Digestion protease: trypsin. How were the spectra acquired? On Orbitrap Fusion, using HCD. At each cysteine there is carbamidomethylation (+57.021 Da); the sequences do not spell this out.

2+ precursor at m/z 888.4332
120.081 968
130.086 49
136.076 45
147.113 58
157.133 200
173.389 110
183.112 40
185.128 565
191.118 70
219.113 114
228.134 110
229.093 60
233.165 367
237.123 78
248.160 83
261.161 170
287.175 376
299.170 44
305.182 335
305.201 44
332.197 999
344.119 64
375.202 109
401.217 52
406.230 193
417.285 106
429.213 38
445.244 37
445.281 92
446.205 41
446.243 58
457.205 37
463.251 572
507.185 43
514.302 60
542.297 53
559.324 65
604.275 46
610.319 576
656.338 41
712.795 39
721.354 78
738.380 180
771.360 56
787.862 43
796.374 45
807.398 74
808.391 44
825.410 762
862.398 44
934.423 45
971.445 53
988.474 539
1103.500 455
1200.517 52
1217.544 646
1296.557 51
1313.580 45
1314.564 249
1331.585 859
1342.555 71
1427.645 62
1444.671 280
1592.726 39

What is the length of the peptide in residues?
16 amino acid residues.

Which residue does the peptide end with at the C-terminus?
The residue is lysine (K).

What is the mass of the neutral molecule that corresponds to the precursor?
Subtract 1.00728 from the m/z and multiply the result by 2: 1774.852 Da.

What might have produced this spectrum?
{"LAFLNNDYSQFGTGTK": "99%"}

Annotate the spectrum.
F immonium at 120.081 | y_1-NH3 at 130.086 | Y immonium at 136.076 | y_1 at 147.113 | a_2 at 157.133 | b_2 at 185.128 | int. AF-CO at 191.118 | int. AF at 219.113 | int. LN at 228.134 | int. NN at 229.093 | int. FL-CO at 233.165 | y_2 at 248.160 | int. FL at 261.161 | y_3 at 305.182 | b_3 at 332.197 | int. NND at 344.119 | int. FLN at 375.202 | y_4 at 406.230 | a_4 at 417.285 | y_5-H2O at 445.244 | b_4 at 445.281 | int. AFLN at 446.243 | int. LNND at 457.205 | y_5 at 463.251 | int. NNDY at 507.185 | b_5-NH3 at 542.297 | b_5 at 559.324 | y_6 at 610.319 | b_6-NH3 at 656.338 | y_7-NH3 at 721.354 | y_7 at 738.380 | b_7-NH3 at 771.360 | y_14-NH3²⁺ at 787.862 | y_14²⁺ at 796.374 | y_8-H2O at 807.398 | y_8-NH3 at 808.391 | y_8 at 825.410 | b_8-NH3 at 934.423 | y_9-NH3 at 971.445 | y_9 at 988.474 | y_10 at 1103.500 | y_11-NH3 at 1200.517 | y_11 at 1217.544 | y_12-H2O at 1313.580 | y_12-NH3 at 1314.564 | y_12 at 1331.585 | y_13-NH3 at 1427.645 | y_13 at 1444.671

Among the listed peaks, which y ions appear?
y1, y2, y3, y4, y5, y6, y7, y8, y9, y10, y11, y12, y13 and y14.

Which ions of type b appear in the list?
b2, b3, b4 and b5.